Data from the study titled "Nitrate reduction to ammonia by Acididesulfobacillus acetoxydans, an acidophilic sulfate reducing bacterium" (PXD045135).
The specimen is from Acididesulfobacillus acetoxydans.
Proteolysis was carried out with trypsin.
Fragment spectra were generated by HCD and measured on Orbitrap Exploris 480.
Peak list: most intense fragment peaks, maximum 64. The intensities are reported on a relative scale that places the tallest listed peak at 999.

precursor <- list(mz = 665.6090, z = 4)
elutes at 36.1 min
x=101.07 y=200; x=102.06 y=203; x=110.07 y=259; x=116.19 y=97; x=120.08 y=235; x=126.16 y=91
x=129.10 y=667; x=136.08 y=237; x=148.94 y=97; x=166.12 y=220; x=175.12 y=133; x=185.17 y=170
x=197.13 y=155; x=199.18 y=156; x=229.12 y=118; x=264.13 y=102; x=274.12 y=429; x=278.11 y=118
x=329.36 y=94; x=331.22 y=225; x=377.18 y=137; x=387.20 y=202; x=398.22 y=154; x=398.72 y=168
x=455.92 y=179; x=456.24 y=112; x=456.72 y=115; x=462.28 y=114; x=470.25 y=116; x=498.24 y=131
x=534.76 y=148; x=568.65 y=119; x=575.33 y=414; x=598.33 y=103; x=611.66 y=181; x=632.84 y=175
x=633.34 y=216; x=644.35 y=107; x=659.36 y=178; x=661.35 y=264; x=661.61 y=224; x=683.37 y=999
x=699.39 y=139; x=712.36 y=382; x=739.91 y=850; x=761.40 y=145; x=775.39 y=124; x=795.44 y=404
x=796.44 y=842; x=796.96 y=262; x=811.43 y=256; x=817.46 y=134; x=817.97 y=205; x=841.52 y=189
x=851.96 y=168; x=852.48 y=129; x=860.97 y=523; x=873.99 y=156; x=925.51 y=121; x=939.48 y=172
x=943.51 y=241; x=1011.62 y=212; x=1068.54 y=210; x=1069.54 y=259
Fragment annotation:
m/z 175.12: y1 +R
m/z 331.22: y2 +R
m/z 166.12: y2^2+
m/z 575.33: y9^2+
m/z 632.84: y10^2+ +D
m/z 683.37: y11^2+ +T
m/z 455.92: y11^3+
m/z 739.91: y12^2+ +L
m/z 796.44: y13^2+ +L
m/z 860.97: y14^2+ +E
m/z 712.36: b6
m/z 811.43: b7 +V
m/z 939.48: b8 +Q
m/z 470.25: b8^2+
m/z 1068.54: b9 +E
m/z 534.76: b9^2+
m/z 851.96: y14-H2O^2+
m/z 197.13: a2
m/z 661.35: prec-NH3^4+
m/z 229.12: internal EV
m/z 101.07: Q immonium
m/z 102.06: E immonium
m/z 136.08: Y immonium
m/z 633.34: y10^2+ iso1
m/z 661.61: prec-NH3^4+ iso1
m/z 1069.54: b9 iso1
What it could be: {"[Gln->pyro-Glu]-QLTKEEVQELLTDKAVELYDRR": "high"}
Mods: cyclisation to pyroglutamate on the N-terminus
Calculated monoisotopic mass: 2658.3865 Da
Bonds covered: 10 of 21
Source protein: Protein translocase subunit SecA (secA, A0ABM9R9V2)
Precursor neutral mass: 2658.407 Da
Stretches of unproven order: Q1-E6, K14-D20